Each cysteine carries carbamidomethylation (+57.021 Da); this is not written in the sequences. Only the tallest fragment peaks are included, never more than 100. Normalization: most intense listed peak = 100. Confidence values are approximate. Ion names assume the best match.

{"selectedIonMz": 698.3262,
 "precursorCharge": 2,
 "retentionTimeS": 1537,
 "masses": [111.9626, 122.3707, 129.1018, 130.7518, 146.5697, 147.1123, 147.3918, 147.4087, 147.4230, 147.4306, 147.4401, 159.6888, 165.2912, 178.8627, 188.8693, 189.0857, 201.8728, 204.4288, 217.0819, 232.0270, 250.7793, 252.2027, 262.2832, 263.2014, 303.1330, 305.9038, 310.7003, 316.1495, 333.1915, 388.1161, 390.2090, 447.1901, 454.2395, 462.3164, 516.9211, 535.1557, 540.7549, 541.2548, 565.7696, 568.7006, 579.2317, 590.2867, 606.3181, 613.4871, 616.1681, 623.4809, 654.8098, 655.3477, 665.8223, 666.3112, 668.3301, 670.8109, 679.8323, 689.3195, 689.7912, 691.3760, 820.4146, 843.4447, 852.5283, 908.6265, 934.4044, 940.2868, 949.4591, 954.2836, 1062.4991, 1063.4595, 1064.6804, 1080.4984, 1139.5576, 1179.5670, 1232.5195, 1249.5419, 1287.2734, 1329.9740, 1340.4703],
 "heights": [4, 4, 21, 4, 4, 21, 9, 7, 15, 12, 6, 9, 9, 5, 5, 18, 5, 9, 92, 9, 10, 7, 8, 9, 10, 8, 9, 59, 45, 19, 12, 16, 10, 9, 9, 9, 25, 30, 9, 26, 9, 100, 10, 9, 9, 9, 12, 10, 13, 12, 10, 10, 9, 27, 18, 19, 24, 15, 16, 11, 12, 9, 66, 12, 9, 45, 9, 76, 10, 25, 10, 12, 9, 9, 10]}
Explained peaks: y1 = 147.1123, y2 = 333.1915, y5 = 691.3760, y6 = 820.4146, y7 = 949.4591, y8 = 1080.4984, y8^2 = 540.7549, y9 = 1179.5670, y9^2 = 590.2867, y10^2 = 654.8098, b2 = 217.0819, b3 = 316.1495, b4 = 447.1901, b9 = 1063.4595, b10 = 1249.5419, y1-H2O = 129.1018, y8-H2O = 1062.4991, b10-NH3 = 1232.5195, a2 = 189.0857, p-H2O^2 = 689.3195, y8^2 iso1 = 541.2548
Putative peptide: SEVMEETKEWK
Confidence: 0.99
Molecular formula: C60H94N14O22S; Monoisotopic mass: 1394.6388 Da; Error: -0.7 ppm; Intensity explained: 59%; Bond coverage: 8 of 10; Neutral mass: 1394.638 Da; Stretches of unproven order: T7-E9

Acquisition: Recorded for this sample: run type: standard. Fragmentation method: HCD. No biological sample was used; the peptides were synthesised.